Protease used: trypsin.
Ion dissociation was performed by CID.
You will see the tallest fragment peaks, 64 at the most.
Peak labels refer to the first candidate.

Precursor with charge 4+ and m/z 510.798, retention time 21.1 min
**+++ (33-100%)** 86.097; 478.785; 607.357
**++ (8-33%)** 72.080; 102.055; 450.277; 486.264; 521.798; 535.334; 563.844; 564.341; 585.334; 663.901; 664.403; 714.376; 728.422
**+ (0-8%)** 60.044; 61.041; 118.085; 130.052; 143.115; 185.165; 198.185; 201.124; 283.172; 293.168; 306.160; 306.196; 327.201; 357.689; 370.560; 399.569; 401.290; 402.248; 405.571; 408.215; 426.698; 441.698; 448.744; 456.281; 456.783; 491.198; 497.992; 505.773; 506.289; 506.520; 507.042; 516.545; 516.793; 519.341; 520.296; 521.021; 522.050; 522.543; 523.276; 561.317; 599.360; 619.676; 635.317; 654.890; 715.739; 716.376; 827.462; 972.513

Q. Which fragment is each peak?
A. 401.290 -> y3 +LIR, 561.317 -> y4 +C[+57.0215], 450.277 -> y7(2+) +PKL, 478.785 -> y8(2+) +G, 535.334 -> y9(2+) +I, 563.844 -> y10(2+) +G, 607.357 -> y11(2+) +S, 663.901 -> y12(2+) +I, 728.422 -> y13(2+) +E, 486.264 -> b4, 585.334 -> b5 +V, 293.168 -> b5(2+), 714.376 -> b6 +E, 357.689 -> b6(2+), 827.462 -> b7 +I, 654.890 -> y12-H2O(2+), 448.744 -> b8-H2O(2+), 506.289 -> precursor-H2O(4+), 201.124 -> internal IS, 60.044 -> imm(S), 72.080 -> imm(V), 86.097 -> imm(L/I), 102.055 -> imm(E), 664.403 -> y12(2+) isotope

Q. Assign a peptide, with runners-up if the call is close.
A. IRSEVEISGIGPKLC[+57.0215]LIR
P(correct): 99%
Alternative assignments: none

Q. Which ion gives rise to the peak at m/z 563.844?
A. m/z: 563.844 | Ion: y10(2+) | Description: the last 10 residues (GIGPKLCLIR), charge 2+